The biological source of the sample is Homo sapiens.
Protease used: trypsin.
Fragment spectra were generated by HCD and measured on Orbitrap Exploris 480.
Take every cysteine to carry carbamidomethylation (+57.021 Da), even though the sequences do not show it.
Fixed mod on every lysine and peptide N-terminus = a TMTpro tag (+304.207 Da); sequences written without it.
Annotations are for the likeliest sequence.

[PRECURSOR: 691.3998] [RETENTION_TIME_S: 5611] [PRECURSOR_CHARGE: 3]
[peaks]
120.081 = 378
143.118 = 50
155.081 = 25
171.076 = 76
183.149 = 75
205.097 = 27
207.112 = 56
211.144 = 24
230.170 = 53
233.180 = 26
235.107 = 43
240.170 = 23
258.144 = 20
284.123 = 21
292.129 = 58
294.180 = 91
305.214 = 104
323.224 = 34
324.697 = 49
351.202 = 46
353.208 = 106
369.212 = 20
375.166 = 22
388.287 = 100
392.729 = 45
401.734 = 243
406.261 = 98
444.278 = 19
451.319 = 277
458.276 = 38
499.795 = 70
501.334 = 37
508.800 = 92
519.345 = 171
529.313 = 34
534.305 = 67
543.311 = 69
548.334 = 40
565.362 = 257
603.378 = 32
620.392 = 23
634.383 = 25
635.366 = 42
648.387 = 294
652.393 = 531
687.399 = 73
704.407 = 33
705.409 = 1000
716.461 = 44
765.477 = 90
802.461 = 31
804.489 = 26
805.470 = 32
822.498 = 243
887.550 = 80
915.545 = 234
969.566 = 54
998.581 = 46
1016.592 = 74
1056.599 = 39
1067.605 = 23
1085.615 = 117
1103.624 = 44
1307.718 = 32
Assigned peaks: 451.319 y1, 565.362 y2, 652.393 y3, 765.477 y4, 822.498 y5, 969.566 y6, 1056.599 y7, 406.261 b1, 519.345 b2, 648.387 b3, 705.409 b4, 802.461 b5, 915.545 b6, 1016.592 b7, 1103.624 b8, 1307.718 b10, 548.334 y2-NH3, 634.383 y3-H2O, 635.366 y3-NH3, 804.489 y5-H2O, 805.470 y5-NH3, 501.334 b2-H2O, 687.399 b4-H2O, 998.581 b7-H2O, 1085.615 b8-H2O, 620.392 a3, 887.550 a6, 155.081 internal GP, 183.149 internal PL-CO, 205.097 internal FG, 207.112 internal SF-CO, 211.144 internal PL, 235.107 internal SF, 258.144 internal GLS, 284.123 internal EGP, 292.129 internal SFG, 369.212 internal GPLT, 120.081 F immonium, 305.214 intact tag
Match: TIEGPLTSFGLSNK
Assignment confidence: almost certain
Molecular formula: C81[13C]14H156N18[15N]4O28
Monoisotopic mass: 2071.1811 Da
Error: -1.7 ppm
Cleavages seen: 13 of 13
Species: Homo sapiens
Neutral mass: 2071.178 Da
Termini: one end was not made by the enzyme